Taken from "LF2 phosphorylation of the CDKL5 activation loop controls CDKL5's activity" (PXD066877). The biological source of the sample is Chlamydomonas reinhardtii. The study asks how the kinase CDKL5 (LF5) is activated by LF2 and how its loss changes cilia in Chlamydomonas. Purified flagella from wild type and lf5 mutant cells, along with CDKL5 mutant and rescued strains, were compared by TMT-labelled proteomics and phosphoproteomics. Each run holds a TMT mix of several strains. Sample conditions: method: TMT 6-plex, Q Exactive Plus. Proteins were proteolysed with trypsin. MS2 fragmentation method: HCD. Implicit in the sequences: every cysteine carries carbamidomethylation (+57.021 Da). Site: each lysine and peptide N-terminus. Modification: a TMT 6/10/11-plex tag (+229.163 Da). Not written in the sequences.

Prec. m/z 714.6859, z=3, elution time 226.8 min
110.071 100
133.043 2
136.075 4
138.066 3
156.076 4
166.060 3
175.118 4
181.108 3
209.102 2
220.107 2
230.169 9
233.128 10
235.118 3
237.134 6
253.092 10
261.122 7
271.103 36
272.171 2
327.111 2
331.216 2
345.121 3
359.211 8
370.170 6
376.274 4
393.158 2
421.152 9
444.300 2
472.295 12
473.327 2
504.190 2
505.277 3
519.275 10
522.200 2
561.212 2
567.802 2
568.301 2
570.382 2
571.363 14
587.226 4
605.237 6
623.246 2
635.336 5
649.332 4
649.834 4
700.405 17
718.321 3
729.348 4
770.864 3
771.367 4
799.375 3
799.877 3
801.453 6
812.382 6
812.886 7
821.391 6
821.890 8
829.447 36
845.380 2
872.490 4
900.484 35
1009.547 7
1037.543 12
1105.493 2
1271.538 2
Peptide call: ELVEEAHPYCTTIVHD 99%
Chemical formula: C91[13C]4H145N22[15N]O31S
Intensity explained: 84%
Cleavages seen: 12 of 15
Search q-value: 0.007
From protein: Fungal lipase-type domain-containing protein (CHLRE_09g390615v5, A0A2K3DE56)
Protein positions: 314-329
Species: Chlamydomonas reinhardtii
Measured neutral mass: 2141.036 Da
Ion assignments: 110.07 -> immonium H, 133.04 -> immonium C(cam), 136.08 -> immonium Y, 181.11 -> int. AH-CO, 209.10 -> int. AH, 230.17 -> tag ion, 233.13 -> y4-H2O(2+), 235.12 -> int. HP, 237.13 -> int. VH, 253.09 -> y2-H2O, 261.12 -> int. PY, 271.10 -> y2, 331.22 -> a1, 359.21 -> b1, 370.17 -> y3, 421.15 -> int. PYC, 444.30 -> a2, 472.30 -> b2, 519.28 -> b7(2+), 522.20 -> int. PYCT, 567.80 -> b8(2+), 568.30 -> b8(2+) M+1, 571.36 -> b3, 623.25 -> int. PYCTT, 649.33 -> b9(2+), 649.83 -> b9(2+) M+1, 700.41 -> b4, 729.35 -> b10(2+), 770.86 -> b11-H2O(2+), 771.37 -> b11-H2O(2+) M+1, 801.45 -> a5, 821.39 -> b12-H2O(2+), 821.89 -> b12-H2O(2+) M+1, 829.45 -> b5, 845.38 -> y7, 872.49 -> a6, 900.48 -> b6, 1009.55 -> a7, 1037.54 -> b7, 1105.49 -> y9